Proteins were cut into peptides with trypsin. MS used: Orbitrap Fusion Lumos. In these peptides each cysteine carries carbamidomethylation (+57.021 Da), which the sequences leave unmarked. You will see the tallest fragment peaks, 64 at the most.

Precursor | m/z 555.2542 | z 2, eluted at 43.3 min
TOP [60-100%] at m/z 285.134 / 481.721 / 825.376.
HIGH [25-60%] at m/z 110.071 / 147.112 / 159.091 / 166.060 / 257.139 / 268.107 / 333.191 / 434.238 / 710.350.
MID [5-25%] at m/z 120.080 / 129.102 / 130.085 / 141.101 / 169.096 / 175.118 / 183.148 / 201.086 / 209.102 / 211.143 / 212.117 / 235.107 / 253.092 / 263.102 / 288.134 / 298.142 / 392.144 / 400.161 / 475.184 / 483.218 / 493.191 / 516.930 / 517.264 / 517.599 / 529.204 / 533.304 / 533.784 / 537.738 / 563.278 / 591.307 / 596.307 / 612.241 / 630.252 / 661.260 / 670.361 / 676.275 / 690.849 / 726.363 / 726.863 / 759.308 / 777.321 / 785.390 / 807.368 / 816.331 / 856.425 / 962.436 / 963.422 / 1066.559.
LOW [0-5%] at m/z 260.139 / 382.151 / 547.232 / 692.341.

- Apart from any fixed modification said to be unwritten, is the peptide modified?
  No reportable modification.

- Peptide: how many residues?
  The peptide is 8 residues long.

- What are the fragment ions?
  y1+ 147.112 | y2+ 333.191 | y3+ 434.238 | y4+ 563.278 | y5+ 710.350 | y6+ 825.376 | y7+ 962.436 | y7++ 481.721 | b2+ 285.134 | b3+ 400.161 | b4+ 547.232 | b5+ 676.275 | b6+ 777.321 | y1-H2O+ 129.102 | y1-NH3+ 130.085 | y5-H2O+ 692.341 | y6-H2O+ 807.368 | b3-H2O+ 382.151 | b6-H2O+ 759.308 | a2+ 257.139 | int DF-CO 235.107 | int HD 253.092 | int TW-CO 260.139 | int DF 263.102 | int TW 288.134 | int DFE 392.144 | int DFET 493.191 | int HDFE 529.204 | immonium H 110.071 | immonium F 120.080 | immonium W 159.091

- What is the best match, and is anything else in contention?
  FHDFETWK
Confidence: 99%
Could also be: none
Likely interfering peptide: IPAEANPLADHVSATR (3+), giving y1+ 175.118 | b2+ 211.143 | y5+ 533.304 | b6+ 596.307 | y6+ 670.361 | y7+ 785.390 | y8+ 856.425 | y10+ 1066.559